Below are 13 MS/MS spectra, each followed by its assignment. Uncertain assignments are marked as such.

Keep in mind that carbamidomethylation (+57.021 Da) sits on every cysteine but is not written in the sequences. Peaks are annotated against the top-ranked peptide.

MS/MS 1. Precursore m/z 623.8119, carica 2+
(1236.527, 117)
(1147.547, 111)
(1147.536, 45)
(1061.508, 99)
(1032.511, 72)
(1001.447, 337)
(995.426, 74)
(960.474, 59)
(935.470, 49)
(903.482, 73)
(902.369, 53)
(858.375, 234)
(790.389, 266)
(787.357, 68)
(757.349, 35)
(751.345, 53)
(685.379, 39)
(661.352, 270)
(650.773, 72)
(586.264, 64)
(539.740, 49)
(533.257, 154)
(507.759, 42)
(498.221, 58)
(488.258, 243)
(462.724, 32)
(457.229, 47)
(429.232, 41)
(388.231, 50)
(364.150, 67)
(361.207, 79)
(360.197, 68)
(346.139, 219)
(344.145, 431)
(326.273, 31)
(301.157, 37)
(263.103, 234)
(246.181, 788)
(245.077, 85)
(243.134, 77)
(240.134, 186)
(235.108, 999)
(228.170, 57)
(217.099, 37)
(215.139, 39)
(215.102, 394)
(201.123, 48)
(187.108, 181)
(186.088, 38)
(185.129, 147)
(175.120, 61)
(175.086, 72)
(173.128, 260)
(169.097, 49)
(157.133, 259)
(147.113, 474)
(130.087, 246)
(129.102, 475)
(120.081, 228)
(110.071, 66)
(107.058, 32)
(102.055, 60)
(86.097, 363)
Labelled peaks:
147.11: y1
246.18: y2
361.21: y3
533.26: y5
661.35: y6
790.39: y7
903.48: y8
1032.51: y9
1147.55: y10
215.10: b2
344.15: b3
457.23: b4
586.26: b5
1001.45: b9
129.10: y1-18
130.09: y1-17
228.17: y2-18
507.76: y9-18^2
187.11: a2
429.23: a4
215.14: internal EL-28
243.13: internal EL
245.08: internal DE
86.10: imm L/I
102.06: imm E
Peptide call: VDELEKGDDVK
Assignment confidence: firm
Other possibilities: none close
PTMs: none
Precursor mass error: +0.3 ppm
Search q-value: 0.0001

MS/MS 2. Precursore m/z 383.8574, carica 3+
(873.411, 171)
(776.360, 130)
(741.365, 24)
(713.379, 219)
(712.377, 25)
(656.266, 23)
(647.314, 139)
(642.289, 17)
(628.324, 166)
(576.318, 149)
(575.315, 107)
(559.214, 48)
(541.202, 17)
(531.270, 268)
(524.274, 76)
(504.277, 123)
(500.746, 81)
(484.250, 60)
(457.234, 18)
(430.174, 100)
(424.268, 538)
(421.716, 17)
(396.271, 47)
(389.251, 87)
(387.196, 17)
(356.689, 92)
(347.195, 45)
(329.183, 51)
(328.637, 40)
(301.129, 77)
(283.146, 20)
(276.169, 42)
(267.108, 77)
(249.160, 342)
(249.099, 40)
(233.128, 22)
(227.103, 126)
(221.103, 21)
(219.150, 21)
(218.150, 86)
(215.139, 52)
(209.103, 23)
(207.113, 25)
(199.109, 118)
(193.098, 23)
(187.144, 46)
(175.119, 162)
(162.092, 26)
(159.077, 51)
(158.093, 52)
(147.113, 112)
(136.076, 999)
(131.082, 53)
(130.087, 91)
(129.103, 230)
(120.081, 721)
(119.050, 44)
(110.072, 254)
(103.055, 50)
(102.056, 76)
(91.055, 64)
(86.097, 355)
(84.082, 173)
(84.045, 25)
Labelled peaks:
147.11: y1
218.15: y2
347.20: y3
484.25: y4
647.31: y5
776.36: y6
873.41: y7
129.10: y1-18
130.09: y1-17
329.18: y3-18
249.16: a2
430.17: internal EYH
559.21: internal EYHE
656.27: internal PEYHE
84.05: imm E-18
84.08: imm K-17
86.10: imm L/I
102.06: imm E
110.07: imm H
136.08: imm Y
Peptide call: YLPEYHEAK
Assignment confidence: firm
Other possibilities: none close
PTMs: none
Precursor mass error: +0.1 ppm
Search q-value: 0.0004

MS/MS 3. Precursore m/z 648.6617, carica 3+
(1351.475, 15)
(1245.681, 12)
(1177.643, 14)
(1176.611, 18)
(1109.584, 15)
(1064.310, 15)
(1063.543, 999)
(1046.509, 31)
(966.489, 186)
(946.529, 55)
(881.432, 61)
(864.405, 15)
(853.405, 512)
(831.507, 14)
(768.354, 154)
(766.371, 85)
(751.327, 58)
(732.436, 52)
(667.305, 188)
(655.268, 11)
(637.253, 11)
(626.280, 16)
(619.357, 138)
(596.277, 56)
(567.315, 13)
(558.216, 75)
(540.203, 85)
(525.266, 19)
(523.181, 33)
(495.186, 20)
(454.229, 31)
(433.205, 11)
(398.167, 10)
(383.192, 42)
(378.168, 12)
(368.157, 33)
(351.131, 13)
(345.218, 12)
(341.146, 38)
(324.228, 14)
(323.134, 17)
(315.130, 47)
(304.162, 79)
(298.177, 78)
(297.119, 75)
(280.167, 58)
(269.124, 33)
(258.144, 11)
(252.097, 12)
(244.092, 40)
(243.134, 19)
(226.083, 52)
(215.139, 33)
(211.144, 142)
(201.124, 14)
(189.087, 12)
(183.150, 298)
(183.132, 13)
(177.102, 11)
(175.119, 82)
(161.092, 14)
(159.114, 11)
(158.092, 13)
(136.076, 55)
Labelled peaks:
175.12: y1
304.16: y2
433.21: y3
667.31: y5
766.37: y6
853.41: y7
966.49: y8
1063.54: y9
244.09: b2
315.13: b3
558.22: b6
655.27: b7
768.35: b8
881.43: b9
158.09: y1-17
1046.51: y9-17
226.08: b2-18
297.12: b3-18
368.16: b4-18
540.20: b6-18
637.25: b7-18
751.33: b8-17
864.41: b9-17
183.15: internal PI-28
201.12: internal IS
211.14: internal PI
258.14: internal SVA
280.17: internal PIS-18
298.18: internal PIS
324.23: internal PII
341.15: internal AGDP
383.19: internal GDPI
136.08: imm Y
Peptide call: ENAAGDPIIPISVAYEER
Assignment confidence: firm
Other possibilities: none close
PTMs: none
Precursor mass error: -0.2 ppm
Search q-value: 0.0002

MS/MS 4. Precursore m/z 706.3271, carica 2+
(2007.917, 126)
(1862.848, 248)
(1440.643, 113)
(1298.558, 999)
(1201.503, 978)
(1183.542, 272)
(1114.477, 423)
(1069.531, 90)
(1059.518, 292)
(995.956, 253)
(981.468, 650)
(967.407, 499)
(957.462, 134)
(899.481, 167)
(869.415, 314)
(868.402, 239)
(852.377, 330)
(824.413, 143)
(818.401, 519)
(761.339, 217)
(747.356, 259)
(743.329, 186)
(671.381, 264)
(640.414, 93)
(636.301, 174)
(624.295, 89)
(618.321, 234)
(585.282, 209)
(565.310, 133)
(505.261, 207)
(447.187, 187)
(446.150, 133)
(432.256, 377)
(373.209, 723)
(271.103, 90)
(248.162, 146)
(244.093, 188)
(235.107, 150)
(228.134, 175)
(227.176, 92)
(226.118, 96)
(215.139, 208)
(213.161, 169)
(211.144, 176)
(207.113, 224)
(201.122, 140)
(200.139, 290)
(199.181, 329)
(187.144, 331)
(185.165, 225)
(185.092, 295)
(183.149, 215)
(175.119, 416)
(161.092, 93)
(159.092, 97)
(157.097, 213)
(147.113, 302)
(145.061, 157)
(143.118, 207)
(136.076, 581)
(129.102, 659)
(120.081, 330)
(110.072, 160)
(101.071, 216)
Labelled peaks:
147.11: y1
248.16: y2
505.26: y4
636.30: y5
852.38: y7
967.41: y8
1114.48: y9
1201.50: y10
1298.56: y11
211.14: b2
129.10: y1-18
183.15: a2
447.19: internal PSFD
101.07: imm Q
120.08: imm F
Peptide call: LPSFDSEMEQTK
Assignment confidence: firm
Other possibilities: none close
PTMs: none
Precursor mass error: +4.2 ppm
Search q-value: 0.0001

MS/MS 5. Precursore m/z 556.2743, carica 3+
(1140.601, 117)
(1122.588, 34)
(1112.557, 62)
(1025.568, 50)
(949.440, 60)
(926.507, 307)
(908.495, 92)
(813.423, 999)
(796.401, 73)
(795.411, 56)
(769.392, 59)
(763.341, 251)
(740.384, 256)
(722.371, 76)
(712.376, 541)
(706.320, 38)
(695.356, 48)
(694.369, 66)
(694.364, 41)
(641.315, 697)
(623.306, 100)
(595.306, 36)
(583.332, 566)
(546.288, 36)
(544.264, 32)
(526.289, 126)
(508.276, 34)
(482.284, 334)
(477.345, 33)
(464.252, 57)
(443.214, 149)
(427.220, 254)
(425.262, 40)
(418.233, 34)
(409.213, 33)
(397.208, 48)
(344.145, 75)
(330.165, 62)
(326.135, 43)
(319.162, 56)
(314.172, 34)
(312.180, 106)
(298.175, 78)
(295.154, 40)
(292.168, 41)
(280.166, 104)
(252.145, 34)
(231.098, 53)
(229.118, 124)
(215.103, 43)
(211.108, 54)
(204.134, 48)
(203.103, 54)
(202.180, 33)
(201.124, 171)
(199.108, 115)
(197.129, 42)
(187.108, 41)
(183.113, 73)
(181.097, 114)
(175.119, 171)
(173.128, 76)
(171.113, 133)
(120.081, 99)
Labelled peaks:
204.13: y2
319.16: y3
418.23: y4
546.29: y5
706.32: y6
763.34: y7
949.44: y9
769.39: y15^2
229.12: b2
187.11: y2-17
211.11: b2-18
201.12: a2
120.08: imm F
Peptide call: EVLGTAFSVGCQVDGK
Assignment confidence: good
Other possibilities: none close
PTMs: only the fixed ones
Precursor mass error: -1.3 ppm
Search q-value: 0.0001

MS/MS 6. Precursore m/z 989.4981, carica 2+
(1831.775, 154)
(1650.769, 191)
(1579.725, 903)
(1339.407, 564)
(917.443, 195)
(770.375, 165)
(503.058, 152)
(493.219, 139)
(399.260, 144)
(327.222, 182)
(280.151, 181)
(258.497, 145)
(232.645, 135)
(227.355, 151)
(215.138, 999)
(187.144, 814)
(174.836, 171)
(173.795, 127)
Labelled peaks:
770.38: y6
917.44: y7
1579.73: y13
1650.77: y14
215.14: b2
399.26: b4
187.14: a2
Peptide call: TIIAPSYSDIFFNNTFK
Assignment confidence: good
Other possibilities: none close
PTMs: none
Precursor mass error: -3.4 ppm
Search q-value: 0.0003

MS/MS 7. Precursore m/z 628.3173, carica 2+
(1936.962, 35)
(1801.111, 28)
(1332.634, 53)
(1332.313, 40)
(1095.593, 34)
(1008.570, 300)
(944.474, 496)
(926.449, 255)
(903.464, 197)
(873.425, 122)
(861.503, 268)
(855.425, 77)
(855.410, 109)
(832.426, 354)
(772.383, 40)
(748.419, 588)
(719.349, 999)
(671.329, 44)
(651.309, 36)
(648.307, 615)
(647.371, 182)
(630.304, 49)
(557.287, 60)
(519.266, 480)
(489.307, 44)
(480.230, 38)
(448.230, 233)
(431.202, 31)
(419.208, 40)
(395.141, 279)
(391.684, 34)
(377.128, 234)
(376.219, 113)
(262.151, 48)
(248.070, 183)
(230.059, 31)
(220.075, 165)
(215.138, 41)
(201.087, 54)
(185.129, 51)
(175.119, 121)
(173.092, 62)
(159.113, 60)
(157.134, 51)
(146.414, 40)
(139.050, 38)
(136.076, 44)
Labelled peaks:
376.22: y4
489.31: y5
647.37: y7
748.42: y8
861.50: y9
1008.57: y10
248.07: b2
395.14: b3
230.06: b2-18
377.13: b3-18
220.08: a2
Peptide call: CSFITGTLGATK
Assignment confidence: good
Other possibilities: none close
PTMs: only the fixed ones
Precursor mass error: -6.2 ppm
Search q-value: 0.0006

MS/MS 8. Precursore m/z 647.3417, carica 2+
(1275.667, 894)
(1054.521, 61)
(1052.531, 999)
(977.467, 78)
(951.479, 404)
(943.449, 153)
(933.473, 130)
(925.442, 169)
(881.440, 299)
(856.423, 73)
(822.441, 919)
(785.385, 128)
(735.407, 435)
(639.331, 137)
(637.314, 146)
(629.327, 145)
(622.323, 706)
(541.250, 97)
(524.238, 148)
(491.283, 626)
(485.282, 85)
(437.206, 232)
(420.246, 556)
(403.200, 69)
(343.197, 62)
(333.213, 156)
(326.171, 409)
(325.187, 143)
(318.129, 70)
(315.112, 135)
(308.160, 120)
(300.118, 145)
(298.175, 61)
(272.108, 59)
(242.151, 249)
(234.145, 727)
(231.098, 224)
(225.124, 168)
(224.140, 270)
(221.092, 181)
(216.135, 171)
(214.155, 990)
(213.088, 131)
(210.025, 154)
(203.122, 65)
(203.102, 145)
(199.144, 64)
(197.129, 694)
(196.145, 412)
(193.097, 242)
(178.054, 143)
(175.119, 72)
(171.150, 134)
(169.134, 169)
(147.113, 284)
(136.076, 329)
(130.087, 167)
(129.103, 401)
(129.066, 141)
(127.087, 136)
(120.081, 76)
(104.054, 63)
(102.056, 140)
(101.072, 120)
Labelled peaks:
147.11: y1
234.15: y2
333.21: y3
420.25: y4
491.28: y5
622.32: y6
735.41: y7
822.44: y8
951.48: y9
1052.53: y10
242.15: b2
343.20: b3
129.10: y1-18
130.09: y1-17
216.14: y2-18
933.47: y9-18
224.14: b2-18
225.12: b2-17
325.19: b3-18
326.17: b3-17
785.39: b7-18
856.42: b8-18
943.45: b9-18
101.07: a1
214.16: a2
203.10: internal TE-28
213.09: internal TE-18
231.10: internal TE
300.12: internal TES-18
318.13: internal TES
403.20: internal SLMA
102.06: imm E
104.05: imm M
Peptide call: QLTESLMASVSK
Assignment confidence: firm
Other possibilities: none close
PTMs: none
Precursor mass error: +3.3 ppm
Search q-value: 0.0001

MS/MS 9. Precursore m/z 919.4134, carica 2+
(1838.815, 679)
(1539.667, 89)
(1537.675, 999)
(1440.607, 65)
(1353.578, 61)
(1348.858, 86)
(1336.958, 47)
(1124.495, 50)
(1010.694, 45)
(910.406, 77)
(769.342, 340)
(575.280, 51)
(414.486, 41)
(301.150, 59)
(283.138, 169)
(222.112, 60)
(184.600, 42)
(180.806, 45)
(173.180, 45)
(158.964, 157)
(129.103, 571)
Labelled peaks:
575.28: y5
1353.58: y12
1440.61: y13
1537.68: y14
769.34: y14^2
301.15: b3
283.14: b3-18
910.41: prec-18^2
Peptide call: DGKPSGGDYEKEEEAAR
Assignment confidence: good
Other possibilities: none close
PTMs: none
Precursor mass error: -0.2 ppm
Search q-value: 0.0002

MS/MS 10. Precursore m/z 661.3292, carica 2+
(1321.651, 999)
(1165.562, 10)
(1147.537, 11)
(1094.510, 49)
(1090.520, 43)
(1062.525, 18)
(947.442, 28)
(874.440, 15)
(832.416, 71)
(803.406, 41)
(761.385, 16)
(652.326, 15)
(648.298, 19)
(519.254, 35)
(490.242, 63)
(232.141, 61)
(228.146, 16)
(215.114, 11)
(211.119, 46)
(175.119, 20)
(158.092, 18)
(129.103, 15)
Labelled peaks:
175.12: y1
232.14: y2
519.25: y5
648.30: y6
761.39: y7
832.42: y8
947.44: y9
1094.51: y10
228.15: b2
490.24: b4
803.41: b7
874.44: b8
1090.52: b10
1147.54: b11
158.09: y1-17
215.11: y2-17
211.12: b2-17
1062.53: a10
652.33: prec-18^2
1321.65: prec
Peptide call: ARFDALEASEGR
Assignment confidence: firm
Other possibilities: none close
PTMs: none
Precursor mass error: +1.2 ppm
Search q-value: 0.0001

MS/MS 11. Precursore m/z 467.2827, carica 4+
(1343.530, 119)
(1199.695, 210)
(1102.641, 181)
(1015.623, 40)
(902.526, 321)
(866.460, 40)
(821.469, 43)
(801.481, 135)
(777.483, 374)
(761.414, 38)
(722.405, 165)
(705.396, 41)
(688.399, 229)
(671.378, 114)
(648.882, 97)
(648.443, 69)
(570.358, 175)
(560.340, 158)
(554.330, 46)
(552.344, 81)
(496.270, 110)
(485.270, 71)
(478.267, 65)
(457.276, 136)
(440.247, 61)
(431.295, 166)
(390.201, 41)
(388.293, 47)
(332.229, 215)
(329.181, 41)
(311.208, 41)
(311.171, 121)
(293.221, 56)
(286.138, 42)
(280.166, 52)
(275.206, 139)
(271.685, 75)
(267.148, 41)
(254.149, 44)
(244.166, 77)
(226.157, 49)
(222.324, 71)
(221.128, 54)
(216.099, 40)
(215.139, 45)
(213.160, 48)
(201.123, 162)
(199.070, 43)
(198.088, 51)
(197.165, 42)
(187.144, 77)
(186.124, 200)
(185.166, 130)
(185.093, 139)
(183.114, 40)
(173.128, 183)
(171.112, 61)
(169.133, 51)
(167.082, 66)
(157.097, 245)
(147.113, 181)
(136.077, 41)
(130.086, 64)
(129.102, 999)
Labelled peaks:
147.11: y1
275.21: y2
332.23: y3
431.30: y4
560.34: y5
688.40: y6
801.48: y7
902.53: y8
1015.62: y9
1102.64: y10
1199.70: y11
648.88: y12^2
457.28: b4
570.36: b5
129.10: y1-18
130.09: y1-17
671.38: y6-17
440.25: b4-17
552.34: b5-18
286.14: internal EVG
311.17: internal QSL-18
329.18: internal QSL
Peptide call: LKQSLPPSLTIQEVGKK
Assignment confidence: firm
Other possibilities: none close
PTMs: none
Precursor mass error: +1.7 ppm
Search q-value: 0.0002

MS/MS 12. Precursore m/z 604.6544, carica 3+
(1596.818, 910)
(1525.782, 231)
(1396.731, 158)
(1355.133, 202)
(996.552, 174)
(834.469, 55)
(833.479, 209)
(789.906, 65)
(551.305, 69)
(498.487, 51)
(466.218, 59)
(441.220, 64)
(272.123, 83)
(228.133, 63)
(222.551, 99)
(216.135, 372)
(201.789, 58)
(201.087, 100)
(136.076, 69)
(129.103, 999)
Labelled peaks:
1596.82: y15
216.14: b2
789.91: y15-18^2
Peptide call: KSFHITNNIPPPAPAHA
Assignment confidence: tentative
Other possibilities: none close

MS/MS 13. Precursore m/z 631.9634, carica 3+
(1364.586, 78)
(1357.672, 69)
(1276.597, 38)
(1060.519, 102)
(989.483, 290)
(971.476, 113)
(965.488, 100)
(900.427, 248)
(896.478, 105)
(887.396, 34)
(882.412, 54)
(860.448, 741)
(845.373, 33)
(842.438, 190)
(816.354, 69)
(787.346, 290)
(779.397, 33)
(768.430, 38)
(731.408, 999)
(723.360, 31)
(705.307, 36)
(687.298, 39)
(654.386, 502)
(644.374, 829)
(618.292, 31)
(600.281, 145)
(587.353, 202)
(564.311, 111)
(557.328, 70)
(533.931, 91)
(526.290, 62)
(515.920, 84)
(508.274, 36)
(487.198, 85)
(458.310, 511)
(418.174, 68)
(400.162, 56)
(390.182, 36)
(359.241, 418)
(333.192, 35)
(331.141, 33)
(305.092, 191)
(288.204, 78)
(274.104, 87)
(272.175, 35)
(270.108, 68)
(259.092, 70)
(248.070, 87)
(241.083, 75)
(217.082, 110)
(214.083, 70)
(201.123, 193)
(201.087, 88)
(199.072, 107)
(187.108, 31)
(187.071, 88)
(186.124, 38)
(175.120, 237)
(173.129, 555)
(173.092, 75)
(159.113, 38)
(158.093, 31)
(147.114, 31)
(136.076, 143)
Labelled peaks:
175.12: y1
288.20: y2
359.24: y3
458.31: y4
587.35: y5
644.37: y6
731.41: y7
860.45: y8
989.48: y9
1276.60: y12
201.12: b2
618.29: b6
158.09: y1-17
842.44: y8-18
971.48: y9-18
487.20: b5-18
600.28: b6-18
816.35: b8-18
887.40: b9-18
173.13: a2
159.11: internal VS-28
173.09: internal EA-28
187.07: internal GE
187.11: internal VS
199.07: internal SE-18
201.09: internal EA
217.08: internal SE
241.08: internal EE-18
248.07: internal SC
259.09: internal EE
274.10: internal ESG
305.09: internal SCG
418.17: internal SCGL
Peptide call: TVSCGLSEAEESGEVALR
Assignment confidence: good
Other possibilities: none close
PTMs: only the fixed ones
Precursor mass error: -5.4 ppm
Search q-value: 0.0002

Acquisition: The sample was prepared from Verticillium dahliae JR2. The digesting enzyme was trypsin. These spectra were measured on Q Exactive HF. These are deconvoluted peaks, so an ion of higher charge, the precursor included, can appear at its 1+ m/z.